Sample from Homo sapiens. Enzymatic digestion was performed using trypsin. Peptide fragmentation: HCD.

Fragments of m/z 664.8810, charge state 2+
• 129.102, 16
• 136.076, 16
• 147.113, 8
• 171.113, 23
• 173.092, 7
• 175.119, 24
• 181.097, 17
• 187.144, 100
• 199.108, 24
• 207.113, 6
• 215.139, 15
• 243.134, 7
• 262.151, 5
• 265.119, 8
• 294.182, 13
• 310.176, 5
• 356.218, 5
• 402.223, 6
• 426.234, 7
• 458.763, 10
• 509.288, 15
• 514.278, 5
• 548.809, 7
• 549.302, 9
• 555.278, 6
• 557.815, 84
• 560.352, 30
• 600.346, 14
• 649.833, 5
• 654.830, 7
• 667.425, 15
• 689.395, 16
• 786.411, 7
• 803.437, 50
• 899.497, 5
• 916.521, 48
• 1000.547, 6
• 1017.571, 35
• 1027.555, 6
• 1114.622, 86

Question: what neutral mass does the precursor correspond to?
The neutral mass is 1327.747 Da, from (m/z − 1.00728) × 2.

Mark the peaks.
| m/z | ion |
|---|---|
| 171.113 | PT-CO internal |
| 175.119 | y1 |
| 181.097 | PT-H2O internal |
| 187.144 | a2 |
| 199.108 | PT internal |
| 215.139 | b2 |
| 294.182 | b3-H2O |
| 402.223 | y7²⁺ |
| 426.234 | PTLN internal |
| 458.763 | y8²⁺ |
| 509.288 | y9²⁺ |
| 548.809 | y10-H2O²⁺ |
| 549.302 | y10-NH3²⁺ |
| 555.278 | PTLNE internal |
| 557.815 | y10²⁺ |
| 560.352 | y5 |
| 689.395 | y6 |
| 786.411 | y7-NH3 |
| 803.437 | y7 |
| 899.497 | y8-NH3 |
| 916.521 | y8 |
| 1000.547 | y9-NH3 |
| 1017.571 | y9 |
| 1114.622 | y10 |

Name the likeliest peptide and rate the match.
TIPTLNEGTVKR
Reliability: 99%

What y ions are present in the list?
y1, y5, y6, y7, y8, y9 and y10.